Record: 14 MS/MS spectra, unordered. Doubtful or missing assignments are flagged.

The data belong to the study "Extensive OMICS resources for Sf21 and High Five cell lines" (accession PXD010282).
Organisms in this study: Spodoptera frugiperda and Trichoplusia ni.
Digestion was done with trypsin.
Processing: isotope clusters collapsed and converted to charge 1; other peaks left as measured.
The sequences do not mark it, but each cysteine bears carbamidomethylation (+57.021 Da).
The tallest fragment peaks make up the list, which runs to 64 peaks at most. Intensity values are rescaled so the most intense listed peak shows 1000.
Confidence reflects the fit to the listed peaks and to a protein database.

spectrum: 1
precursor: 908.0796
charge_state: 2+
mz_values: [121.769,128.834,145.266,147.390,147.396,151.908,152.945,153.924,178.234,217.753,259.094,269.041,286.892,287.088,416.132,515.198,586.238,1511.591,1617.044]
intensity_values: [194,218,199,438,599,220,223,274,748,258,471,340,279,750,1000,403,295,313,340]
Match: unknown
Measured neutral mass: 1814.145 Da

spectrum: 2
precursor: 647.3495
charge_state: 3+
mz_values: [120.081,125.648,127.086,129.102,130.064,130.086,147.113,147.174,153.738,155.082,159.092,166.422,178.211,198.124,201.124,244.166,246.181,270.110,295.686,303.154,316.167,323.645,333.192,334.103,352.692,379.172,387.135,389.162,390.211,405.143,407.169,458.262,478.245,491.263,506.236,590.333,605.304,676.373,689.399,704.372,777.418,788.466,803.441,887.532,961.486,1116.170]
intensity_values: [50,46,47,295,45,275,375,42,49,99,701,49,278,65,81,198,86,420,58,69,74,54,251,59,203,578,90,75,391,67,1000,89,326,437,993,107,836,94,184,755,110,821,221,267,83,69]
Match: unassigned
Measured neutral mass: 1939.027 Da

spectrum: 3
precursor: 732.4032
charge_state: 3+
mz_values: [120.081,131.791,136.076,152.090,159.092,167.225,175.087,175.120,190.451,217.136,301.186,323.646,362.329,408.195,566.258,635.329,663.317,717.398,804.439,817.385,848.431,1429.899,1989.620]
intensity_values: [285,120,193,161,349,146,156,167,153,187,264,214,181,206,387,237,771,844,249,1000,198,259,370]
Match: no reliable match
Measured neutral mass: 2194.188 Da

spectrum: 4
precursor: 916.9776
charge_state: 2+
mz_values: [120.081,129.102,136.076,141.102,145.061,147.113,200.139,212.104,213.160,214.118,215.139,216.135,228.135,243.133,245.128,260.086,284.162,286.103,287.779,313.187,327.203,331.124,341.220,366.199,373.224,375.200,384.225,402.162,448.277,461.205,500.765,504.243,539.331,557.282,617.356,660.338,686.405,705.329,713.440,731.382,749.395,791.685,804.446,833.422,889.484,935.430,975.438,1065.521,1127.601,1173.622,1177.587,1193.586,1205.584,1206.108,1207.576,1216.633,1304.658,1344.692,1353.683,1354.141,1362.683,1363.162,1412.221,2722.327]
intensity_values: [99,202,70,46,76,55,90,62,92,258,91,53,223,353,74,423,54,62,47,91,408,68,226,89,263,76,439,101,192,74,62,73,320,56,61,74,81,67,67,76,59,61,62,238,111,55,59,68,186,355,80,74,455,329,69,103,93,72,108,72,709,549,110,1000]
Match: not identified
Measured neutral mass: 1831.941 Da

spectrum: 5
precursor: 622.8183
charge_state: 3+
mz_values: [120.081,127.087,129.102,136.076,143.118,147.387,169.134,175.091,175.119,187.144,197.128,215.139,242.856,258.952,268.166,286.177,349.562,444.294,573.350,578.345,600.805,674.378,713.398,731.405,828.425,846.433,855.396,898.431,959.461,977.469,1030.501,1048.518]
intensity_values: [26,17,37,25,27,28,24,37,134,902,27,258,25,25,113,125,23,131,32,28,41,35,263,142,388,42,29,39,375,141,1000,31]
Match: unassigned
Measured neutral mass: 1865.433 Da

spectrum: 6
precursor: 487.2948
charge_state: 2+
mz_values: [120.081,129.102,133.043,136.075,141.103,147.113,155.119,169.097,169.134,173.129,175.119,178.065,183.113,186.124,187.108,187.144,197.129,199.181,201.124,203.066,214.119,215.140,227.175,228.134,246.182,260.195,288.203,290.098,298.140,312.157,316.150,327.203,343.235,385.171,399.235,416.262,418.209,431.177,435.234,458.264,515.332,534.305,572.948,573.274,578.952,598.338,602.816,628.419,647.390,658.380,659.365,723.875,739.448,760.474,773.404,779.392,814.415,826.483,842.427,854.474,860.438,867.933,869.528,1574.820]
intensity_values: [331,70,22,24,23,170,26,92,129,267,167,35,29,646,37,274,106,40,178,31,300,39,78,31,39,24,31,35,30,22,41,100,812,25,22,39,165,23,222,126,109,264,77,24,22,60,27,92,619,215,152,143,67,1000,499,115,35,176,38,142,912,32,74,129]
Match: NVILVPYR, likely
Measured neutral mass: 972.575 Da
Annotation:
* 136.075 = immonium Y
* 175.119 = y1
* 186.124 = a2
* 214.119 = b2
* 327.203 = b3
* 418.209 = y3-NH3
* 435.234 = y3
* 534.305 = y4
* 647.390 = y5
* 760.474 = y6

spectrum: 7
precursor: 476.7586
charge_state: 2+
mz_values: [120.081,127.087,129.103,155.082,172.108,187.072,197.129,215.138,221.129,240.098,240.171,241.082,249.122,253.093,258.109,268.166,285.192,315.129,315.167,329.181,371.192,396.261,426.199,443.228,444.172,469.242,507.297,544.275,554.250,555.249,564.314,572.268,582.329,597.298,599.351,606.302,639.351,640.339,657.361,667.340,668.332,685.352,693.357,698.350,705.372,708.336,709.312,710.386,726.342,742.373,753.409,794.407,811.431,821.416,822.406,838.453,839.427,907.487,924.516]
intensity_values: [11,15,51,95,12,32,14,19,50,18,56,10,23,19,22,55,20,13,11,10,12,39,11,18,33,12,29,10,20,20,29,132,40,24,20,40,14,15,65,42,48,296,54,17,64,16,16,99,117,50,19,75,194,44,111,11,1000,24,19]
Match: LEQKYGSK, unlikely
Measured neutral mass: 951.503 Da
Annotation:
* 129.103 = y1-H2O
* 215.138 = a2
* 240.098 = internal EQ-H2O
* 258.109 = internal EQ
* 371.192 = b3
* 564.314 = y5-H2O
* 582.329 = y5
* 693.357 = y6-NH3
* 710.386 = y6
* 821.416 = y7-H2O
* 822.406 = y7-NH3
* 839.427 = y7

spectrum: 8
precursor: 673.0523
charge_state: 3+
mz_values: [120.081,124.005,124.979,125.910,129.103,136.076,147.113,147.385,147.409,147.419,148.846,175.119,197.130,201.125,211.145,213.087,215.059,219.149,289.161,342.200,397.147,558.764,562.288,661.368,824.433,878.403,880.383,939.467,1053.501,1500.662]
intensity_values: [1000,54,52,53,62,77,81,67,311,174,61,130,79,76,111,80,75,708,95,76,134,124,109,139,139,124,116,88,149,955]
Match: no peptide assigned
Measured neutral mass: 2016.135 Da

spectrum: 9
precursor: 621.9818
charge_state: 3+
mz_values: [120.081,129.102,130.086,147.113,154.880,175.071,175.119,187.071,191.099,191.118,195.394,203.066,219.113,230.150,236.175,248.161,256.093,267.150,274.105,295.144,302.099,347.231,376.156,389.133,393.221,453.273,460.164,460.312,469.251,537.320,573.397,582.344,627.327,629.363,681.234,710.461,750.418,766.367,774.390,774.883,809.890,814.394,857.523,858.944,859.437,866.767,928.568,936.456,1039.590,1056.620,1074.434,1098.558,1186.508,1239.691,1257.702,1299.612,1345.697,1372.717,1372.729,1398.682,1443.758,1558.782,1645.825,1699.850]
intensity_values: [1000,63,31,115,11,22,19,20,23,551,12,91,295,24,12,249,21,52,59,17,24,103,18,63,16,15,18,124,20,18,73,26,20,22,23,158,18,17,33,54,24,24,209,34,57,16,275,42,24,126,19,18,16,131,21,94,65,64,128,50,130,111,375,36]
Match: unidentified
Measured neutral mass: 1862.924 Da

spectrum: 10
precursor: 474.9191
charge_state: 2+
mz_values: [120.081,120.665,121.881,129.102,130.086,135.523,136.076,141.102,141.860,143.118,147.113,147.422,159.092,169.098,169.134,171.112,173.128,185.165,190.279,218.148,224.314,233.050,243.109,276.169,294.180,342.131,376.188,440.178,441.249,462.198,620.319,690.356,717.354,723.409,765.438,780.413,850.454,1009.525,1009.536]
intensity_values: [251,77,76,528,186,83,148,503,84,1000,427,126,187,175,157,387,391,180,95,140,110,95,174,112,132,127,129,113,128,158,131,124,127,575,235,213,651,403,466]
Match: none found
Measured neutral mass: 947.824 Da

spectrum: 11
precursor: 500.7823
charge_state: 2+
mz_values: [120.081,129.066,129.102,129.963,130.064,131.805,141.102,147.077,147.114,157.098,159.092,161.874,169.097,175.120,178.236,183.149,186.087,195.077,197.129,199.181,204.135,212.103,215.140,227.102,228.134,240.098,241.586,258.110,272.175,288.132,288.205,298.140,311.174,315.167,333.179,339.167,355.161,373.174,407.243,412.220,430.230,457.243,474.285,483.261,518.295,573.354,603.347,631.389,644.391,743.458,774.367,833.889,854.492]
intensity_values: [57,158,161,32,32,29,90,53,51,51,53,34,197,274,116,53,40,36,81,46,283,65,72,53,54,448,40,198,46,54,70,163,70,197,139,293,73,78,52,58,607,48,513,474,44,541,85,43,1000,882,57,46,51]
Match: EQVAVWIR, confident
Calculated mass: 999.5502 Da
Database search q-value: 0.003
Measured neutral mass: 999.550 Da
Annotation:
* 159.092 = immonium W
* 175.120 = y1
* 228.134 = internal QV
* 240.098 = b2-H2O
* 258.110 = b2
* 288.205 = y2
* 339.167 = b3-H2O
* 474.285 = y3
* 573.354 = y4
* 644.391 = y5
* 743.458 = y6
* 854.492 = y7-NH3

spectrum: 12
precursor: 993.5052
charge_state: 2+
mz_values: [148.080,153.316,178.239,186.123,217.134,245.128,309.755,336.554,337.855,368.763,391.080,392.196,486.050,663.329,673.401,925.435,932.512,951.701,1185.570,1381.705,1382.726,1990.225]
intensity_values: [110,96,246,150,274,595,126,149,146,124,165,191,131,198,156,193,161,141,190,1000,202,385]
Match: NVPFFPVFIFDGETAGTK, possible
Measured neutral mass: 1984.996 Da
Annotation:
* 186.123 = a2
* 392.196 = internal PFF
* 663.329 = y7
* 925.435 = y9
* 1185.570 = y11
* 1381.705 = y13

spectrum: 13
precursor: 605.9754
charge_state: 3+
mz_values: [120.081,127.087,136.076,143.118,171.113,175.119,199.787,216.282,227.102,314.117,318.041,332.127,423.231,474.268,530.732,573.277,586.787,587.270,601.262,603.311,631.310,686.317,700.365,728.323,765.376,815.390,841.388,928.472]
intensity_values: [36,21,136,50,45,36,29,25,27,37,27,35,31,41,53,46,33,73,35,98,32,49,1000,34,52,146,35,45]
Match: none found
Measured neutral mass: 1814.904 Da

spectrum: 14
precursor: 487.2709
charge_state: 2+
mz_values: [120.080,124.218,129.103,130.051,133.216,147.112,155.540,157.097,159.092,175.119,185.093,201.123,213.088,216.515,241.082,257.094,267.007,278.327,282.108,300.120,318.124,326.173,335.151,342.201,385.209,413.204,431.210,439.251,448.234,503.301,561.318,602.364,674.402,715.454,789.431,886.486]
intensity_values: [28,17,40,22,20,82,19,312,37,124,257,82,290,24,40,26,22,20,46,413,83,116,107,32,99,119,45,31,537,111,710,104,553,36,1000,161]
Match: no peptide assigned
Measured neutral mass: 972.527 Da